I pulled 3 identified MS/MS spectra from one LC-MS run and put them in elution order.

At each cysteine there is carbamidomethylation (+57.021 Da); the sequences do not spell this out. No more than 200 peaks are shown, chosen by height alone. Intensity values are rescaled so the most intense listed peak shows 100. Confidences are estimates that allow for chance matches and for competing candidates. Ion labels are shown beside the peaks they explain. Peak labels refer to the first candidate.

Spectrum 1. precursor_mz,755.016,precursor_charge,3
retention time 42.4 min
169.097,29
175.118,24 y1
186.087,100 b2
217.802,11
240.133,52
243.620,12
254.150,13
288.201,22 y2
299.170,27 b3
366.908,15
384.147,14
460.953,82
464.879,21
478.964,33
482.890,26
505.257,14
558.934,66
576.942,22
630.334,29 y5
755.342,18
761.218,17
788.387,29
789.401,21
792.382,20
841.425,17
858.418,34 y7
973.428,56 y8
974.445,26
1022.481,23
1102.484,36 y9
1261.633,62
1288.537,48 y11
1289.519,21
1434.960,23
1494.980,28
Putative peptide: ANLYSGIQQGEEDNNNNNLR (fairly confident, 90%)
Explained intensity: 35%
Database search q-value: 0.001
Neutral mass: 2262.026 Da

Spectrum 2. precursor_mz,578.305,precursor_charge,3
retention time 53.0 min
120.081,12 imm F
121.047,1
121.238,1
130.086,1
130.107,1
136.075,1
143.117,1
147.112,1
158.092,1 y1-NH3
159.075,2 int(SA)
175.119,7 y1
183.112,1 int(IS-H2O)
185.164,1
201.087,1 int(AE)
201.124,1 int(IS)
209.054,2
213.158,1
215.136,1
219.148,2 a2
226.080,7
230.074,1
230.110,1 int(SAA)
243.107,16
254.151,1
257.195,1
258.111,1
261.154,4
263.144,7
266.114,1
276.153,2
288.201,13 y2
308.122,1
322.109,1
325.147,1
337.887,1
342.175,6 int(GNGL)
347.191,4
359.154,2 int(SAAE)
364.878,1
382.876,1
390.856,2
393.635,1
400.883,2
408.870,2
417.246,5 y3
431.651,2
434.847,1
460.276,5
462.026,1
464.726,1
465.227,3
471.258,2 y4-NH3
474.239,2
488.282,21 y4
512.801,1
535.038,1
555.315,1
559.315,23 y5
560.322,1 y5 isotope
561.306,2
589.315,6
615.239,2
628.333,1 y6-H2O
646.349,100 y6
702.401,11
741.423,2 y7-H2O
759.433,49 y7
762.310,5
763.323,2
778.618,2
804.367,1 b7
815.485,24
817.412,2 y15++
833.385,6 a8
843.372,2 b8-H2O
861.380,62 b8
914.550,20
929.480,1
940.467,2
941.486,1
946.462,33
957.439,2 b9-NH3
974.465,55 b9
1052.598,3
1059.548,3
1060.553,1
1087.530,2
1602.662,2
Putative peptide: VFDRDGNGLISAAELR (confident, 99%)
Explained intensity: 64%
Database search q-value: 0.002
Neutral mass: 1731.893 Da

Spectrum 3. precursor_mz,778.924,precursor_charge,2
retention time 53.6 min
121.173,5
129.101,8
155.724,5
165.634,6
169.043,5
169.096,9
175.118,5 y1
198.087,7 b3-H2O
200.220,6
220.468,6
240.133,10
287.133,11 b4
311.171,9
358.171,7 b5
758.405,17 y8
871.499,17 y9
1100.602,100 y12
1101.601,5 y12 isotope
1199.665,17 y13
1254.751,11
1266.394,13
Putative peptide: ASGAAVGTAILAGAAAER (fairly confident, 90%)
Explained intensity: 66%
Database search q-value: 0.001
Neutral mass: 1555.833 Da

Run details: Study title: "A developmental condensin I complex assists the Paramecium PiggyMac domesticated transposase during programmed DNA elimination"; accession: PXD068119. The sample was sourced from Paramecium tetraurelia. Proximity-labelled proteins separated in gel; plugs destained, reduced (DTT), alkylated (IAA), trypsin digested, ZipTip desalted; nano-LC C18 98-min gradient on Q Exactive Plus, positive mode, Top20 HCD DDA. The proteins had been digested by trypsin.